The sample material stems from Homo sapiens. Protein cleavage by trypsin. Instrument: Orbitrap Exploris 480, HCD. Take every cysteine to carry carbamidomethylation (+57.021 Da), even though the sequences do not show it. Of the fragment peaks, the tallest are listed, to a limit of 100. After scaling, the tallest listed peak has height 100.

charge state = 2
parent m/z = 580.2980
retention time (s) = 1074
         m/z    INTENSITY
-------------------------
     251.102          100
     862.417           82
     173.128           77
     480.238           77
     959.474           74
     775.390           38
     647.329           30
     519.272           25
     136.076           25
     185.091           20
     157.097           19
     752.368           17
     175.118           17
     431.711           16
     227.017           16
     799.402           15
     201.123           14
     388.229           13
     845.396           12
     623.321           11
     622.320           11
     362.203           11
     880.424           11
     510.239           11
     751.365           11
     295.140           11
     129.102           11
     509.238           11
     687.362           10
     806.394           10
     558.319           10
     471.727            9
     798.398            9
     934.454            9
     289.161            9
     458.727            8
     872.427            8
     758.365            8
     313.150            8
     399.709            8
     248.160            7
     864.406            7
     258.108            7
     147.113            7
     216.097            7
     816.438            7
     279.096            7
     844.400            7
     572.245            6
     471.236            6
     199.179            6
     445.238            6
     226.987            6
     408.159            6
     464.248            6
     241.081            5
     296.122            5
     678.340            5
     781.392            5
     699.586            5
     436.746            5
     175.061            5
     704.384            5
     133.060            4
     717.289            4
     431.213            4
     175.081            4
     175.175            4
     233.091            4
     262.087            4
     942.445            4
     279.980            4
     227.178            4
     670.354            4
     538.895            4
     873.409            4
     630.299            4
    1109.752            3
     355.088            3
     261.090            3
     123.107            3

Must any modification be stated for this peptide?
Nope.

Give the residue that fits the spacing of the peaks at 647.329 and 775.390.
With a residue mass of 128.059, glutamine (Q) matches the gap of 128.061.

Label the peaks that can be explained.
175.118 y1+ +R, 289.161 y2+ +N, 388.229 y3+ +V, 519.272 y4+ +M, 647.329 y5+ +Q, 775.390 y6+ +Q, 862.417 y7+ +S, 431.711 y7++, 959.474 y8+ +P, 480.238 y8++, 201.123 b2+ +SL, 630.299 y5-NH3+, 758.365 y6-NH3+, 844.400 y7-H2O+, 845.396 y7-NH3+, 942.445 y8-NH3+, 471.236 y8-H2O++, 471.727 y8-NH3++, 623.321 b6-H2O+, 173.128 a2+, 157.097 internal PS-CO, 185.091 internal PS, 216.097 internal SQ, 295.140 internal PSQ-H2O, 313.150 internal PSQ, 572.245 internal PSQQM

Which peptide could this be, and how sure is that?
SLPSQQMVNR 0.99